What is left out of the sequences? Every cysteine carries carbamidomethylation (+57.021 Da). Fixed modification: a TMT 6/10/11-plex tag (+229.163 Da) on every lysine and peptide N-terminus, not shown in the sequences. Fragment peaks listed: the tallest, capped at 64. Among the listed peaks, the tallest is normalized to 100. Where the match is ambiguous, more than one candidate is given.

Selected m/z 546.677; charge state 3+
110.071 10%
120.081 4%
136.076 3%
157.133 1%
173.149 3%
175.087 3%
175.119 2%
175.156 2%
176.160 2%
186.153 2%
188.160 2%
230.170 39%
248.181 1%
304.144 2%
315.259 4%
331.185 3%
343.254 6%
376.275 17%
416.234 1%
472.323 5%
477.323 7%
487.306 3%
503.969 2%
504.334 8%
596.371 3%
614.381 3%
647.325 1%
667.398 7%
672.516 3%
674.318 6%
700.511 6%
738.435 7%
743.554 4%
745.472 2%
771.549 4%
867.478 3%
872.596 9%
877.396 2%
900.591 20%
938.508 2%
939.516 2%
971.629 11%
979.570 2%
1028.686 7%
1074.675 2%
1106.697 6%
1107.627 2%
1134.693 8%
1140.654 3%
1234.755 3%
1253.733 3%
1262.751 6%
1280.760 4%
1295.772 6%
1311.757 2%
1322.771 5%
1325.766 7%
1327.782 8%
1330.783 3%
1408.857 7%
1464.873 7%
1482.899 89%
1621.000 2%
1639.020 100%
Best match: LKAEAYQK (confidence 99%)
Modifications: only the fixed ones; Elemental formula: C67[13C]12H131N14[15N]3O19; Theoretical neutral mass: 1637.0121 Da; Explained intensity: 36%; Backbone bonds with an ion: 7 of 7; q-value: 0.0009; From protein: Flotillin-2 (FLOT2, Q14254); Position in protein: 343-350
Ion assignments: 376.275 = y1 | 504.334 = y2 | 667.398 = y3 | 738.435 = y4 | 867.478 = y5 | 938.508 = y6 | 1295.772 = y7 | 343.254 = b1 | 700.511 = b2 | 771.549 = b3 | 900.591 = b4 | 971.629 = b5 | 1134.693 = b6 | 1262.751 = b7 | 487.306 = y2-NH3 | 315.259 = a1 | 672.516 = a2 | 743.554 = a3 | 872.596 = a4 | 1106.697 = a6 | 1234.755 = a7 | 136.076 = immonium Y | 230.170 = intact tag | 939.516 = y6 M+1

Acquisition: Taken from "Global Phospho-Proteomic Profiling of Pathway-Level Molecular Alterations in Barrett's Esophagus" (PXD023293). Taxonomy: Homo sapiens. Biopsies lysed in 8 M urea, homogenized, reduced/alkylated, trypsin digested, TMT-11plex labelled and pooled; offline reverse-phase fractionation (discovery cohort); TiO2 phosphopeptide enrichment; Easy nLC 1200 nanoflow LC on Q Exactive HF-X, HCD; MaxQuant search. Experimental condition: material: esophageal biopsy; multiplexed: Barrett's esophagus, paired adjacent normal and non-Barrett's control biopsies. The digestion used trypsin. Spectra from Q Exactive HF-X. These are deconvoluted peaks, so an ion of higher charge, the precursor included, can appear at its 1+ m/z.